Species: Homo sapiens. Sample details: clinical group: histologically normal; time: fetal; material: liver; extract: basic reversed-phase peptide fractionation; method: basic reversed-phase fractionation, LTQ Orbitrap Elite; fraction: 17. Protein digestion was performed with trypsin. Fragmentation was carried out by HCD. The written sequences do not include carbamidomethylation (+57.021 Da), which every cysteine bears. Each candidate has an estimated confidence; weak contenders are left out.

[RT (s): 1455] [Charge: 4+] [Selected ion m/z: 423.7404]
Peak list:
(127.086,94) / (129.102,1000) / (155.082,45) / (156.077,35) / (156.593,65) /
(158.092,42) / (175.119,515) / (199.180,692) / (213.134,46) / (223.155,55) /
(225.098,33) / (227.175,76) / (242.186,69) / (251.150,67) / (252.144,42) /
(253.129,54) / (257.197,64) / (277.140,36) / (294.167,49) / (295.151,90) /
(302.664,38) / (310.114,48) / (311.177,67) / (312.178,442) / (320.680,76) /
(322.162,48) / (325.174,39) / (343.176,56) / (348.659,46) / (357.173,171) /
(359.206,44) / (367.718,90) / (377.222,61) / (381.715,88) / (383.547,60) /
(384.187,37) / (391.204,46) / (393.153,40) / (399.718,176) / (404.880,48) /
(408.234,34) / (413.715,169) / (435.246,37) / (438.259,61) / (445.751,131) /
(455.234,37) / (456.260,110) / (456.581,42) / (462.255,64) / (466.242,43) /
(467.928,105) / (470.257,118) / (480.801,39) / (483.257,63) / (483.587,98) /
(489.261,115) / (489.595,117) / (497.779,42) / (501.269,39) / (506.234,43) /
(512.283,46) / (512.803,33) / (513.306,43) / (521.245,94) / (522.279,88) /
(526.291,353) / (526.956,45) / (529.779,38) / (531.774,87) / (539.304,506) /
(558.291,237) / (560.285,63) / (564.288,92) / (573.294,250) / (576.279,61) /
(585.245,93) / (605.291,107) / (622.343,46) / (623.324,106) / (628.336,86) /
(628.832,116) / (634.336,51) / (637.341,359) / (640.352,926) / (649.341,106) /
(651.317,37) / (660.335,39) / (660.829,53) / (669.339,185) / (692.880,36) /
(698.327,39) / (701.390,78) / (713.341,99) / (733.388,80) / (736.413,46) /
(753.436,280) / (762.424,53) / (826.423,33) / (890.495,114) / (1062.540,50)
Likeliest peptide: LIKKM[Oxidation]GDHLTNLHR [firm]
Monoisotopic mass: 1690.9301 Da; Error: +1.4 ppm; Protein: Ferritin light chain (FTL, P02792); Species: Homo sapiens; Observed mass: 1690.932 Da; Stretches of unproven order: G6-D7
Identified fragments: 156.593 (y2^2+); 158.092 (y1-17); 175.119 (y1); 199.180 (a2); 213.134 (y3^2+); 223.155 (int(HL-28)); 227.175 (b2); 242.186 (b4^2+); 251.150 (int(HL)); 257.197 (int(KK)); 294.167 (y2-18); 295.151 (y2-17); 310.114 (int(GDH)); 312.178 (y2); 320.680 (y5^2+); 377.222 (y6^2+); 408.234 (y3-17); 445.751 (y7^2+); 466.242 (int(HLTN)); 470.257 (b8^2+); 489.261 (y12^3+); 489.595 (y12^3+ isotope); 522.279 (y4-17); 526.956 (y13^3+); 531.774 (y9^2+); 539.304 (y4); 573.294 (y10-64^2+); 605.291 (y10^2+); 622.343 (y5-18); 623.324 (y5-17); 637.341 (y11-64^2+); 640.352 (y5); 660.335 (y11-18^2+); 660.829 (y11-17^2+); 669.339 (y11^2+); 701.390 (y12-64^2+); 733.388 (y12^2+); 736.413 (y6-17); 753.436 (y6); 890.495 (y7); 1062.540 (y9)